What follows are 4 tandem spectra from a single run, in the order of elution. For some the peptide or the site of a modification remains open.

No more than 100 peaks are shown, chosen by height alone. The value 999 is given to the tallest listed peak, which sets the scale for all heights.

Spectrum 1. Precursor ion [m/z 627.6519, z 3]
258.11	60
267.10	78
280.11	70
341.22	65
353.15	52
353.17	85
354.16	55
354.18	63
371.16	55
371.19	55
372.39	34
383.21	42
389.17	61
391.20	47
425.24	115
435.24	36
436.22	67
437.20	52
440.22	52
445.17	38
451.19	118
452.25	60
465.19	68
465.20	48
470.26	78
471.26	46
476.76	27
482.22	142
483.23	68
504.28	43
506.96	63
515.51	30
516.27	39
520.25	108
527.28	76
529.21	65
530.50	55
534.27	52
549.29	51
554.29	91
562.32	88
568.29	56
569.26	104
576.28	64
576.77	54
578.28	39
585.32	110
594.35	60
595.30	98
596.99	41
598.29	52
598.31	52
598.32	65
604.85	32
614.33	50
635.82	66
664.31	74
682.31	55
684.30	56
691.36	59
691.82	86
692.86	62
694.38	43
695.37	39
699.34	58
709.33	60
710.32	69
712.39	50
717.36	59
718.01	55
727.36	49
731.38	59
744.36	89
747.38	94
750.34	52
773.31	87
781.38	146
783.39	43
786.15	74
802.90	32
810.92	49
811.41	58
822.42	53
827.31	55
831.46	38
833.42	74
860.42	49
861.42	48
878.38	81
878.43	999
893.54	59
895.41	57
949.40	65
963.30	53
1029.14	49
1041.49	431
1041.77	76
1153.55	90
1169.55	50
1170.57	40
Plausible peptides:
1) ELQELVQYPVEH(+57.02)PDK | 40%
2) ELQELVQYPVEHPD(+57.02)K | 15%
3) ELQELVQYPVE(+57.02)HPDK | 15%
The peaks do not settle the modification site.
Peak annotations for the first candidate:
y5	682.31
y6	781.38
y6^2+	391.20
y7	878.43
y8	1041.49
y9	1169.55
y11^2+	691.36
b3	371.19
b6	712.39
y5-H2O	664.31
y7-H2O	860.42
y9-H2O^2+	576.28
y12-NH3^2+	747.38
y13-NH3^2+	811.41
b3-NH3	354.16
b4-H2O	482.22
b5-H2O	595.30
b6-H2O	694.38
b6-NH3	695.37
b7-H2O	822.42
int(LVQ)	341.22
int(LVQY)	504.28
int(PVEH(+57.02))	520.25
y9-H2O^2+ isotope	576.77
y7-H2O isotope	861.42

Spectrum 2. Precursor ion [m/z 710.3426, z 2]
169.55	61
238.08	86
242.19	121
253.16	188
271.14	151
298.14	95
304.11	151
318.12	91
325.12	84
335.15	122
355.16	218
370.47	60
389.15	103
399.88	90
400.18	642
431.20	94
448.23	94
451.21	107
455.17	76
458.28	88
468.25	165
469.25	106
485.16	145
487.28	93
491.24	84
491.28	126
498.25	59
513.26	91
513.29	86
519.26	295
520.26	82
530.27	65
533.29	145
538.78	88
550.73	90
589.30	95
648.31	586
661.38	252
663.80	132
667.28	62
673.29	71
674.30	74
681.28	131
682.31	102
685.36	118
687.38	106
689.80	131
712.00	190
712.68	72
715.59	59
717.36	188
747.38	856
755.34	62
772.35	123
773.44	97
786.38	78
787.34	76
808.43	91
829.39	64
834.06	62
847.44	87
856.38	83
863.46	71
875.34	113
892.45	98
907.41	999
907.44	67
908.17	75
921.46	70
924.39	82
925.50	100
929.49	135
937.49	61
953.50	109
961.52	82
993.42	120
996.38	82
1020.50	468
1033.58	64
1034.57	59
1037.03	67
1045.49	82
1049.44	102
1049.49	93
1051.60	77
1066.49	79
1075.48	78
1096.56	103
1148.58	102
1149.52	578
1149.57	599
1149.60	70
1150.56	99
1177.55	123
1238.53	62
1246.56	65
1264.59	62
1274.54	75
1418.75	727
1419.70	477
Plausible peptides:
1) (+57.02)-VNELC(+57.02)VEALC(+57.02)R | 75%
Peak annotations:
y2	335.15
y3	448.23
y4	519.26
y5	648.31
y6	747.38
y7	907.41
y8	1020.50
y9	1149.52
b2	271.14
b3	400.18
b4	513.26
b5	673.29
b6	772.35
y2-NH3	318.12
y3-NH3	431.20
y10-NH3	1246.56
b6-NH3	755.34

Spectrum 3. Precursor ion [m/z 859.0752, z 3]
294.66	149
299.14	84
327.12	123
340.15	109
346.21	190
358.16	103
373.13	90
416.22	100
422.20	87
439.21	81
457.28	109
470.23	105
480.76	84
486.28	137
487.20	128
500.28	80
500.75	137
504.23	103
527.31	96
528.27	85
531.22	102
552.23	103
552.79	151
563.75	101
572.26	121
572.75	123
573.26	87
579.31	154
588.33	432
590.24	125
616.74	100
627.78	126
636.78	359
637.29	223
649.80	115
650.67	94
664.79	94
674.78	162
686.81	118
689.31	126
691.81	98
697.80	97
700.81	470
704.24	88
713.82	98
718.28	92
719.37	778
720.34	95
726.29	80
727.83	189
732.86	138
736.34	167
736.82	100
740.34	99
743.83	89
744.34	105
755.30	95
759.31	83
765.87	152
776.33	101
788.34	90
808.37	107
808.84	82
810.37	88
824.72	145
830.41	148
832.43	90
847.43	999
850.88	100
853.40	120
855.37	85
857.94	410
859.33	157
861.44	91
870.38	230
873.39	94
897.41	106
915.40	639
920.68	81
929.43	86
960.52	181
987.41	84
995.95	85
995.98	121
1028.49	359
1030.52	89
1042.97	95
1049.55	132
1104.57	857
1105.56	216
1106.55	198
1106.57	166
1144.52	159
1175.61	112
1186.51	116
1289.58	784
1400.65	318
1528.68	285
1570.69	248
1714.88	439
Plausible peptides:
1) (+57.02)-VKDQEEELDEQAGSIQMLEQAK | 40%
2) VKD(+57.02)QEEELDEQAGSIQMLEQAK | 10%
3) VK(+57.02)DQEEELDEQAGSIQMLEQAK | 5%
The peaks do not settle the modification site.
Peak annotations for the first candidate:
y3	346.21
y5	588.33
y6	719.37
y7	847.43
y8	960.52
y8^2+	480.76
y10	1104.57
y10^2+	552.79
y11	1175.61
b4	528.27
b7	915.40
b8	1028.49
b9^2+	572.26
b10^2+	636.78
b11^2+	700.81
b12^2+	736.34
b13	1528.68
b14^2+	808.37
y7-NH3	830.41
y9-NH3	1030.52
y11-H2O^2+	579.31
y14-NH3^2+	765.87
b7-H2O	897.41
b9-NH3^2+	563.75
b10-H2O^2+	627.78
b11-H2O^2+	691.81
b12-NH3^2+	727.83
a4	500.28
p-NH3^3+	853.40
int(ELD-H2O)	340.15
int(ELD)	358.16
int(EELD)	487.20
b10^2+ isotope	637.29

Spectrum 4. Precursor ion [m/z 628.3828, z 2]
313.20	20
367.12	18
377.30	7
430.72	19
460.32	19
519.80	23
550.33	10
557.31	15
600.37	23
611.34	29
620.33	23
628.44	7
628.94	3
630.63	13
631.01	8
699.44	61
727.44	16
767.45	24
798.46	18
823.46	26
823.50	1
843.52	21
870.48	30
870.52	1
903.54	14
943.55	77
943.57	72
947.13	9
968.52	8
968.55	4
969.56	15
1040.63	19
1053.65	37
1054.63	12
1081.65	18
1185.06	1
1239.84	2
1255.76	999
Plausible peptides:
1) (+57.02)-VRPFAVAAVLR | 35%
Peak annotations:
y7	699.44
y9	943.57
y10^2+	550.33
b2	313.20
b4	557.31
b6	727.44
b7	798.46
b9	968.55
b10	1081.65
b5-NH3	611.34
a10	1053.65
p	1255.76

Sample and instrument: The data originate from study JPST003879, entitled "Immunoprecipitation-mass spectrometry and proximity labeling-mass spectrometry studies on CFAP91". Source organism: Mus musculus. The study asks which proteins interact with or lie close to the radial spoke 3 protein CFAP91 in mouse testis and sperm. Testis lysates from wild-type mice and from Cfap91 knockout mice rescued with a CFAP91-BioID2-3xFLAG transgene were immunoprecipitated with anti-FLAG. Sperm from the same genotypes were biotin-labelled and streptavidin pull-downs were analysed by LC-MS/MS. Sample conditions: method: nanoLC-MS/MS, timsTOF Pro. Protease for the digest: trypsin.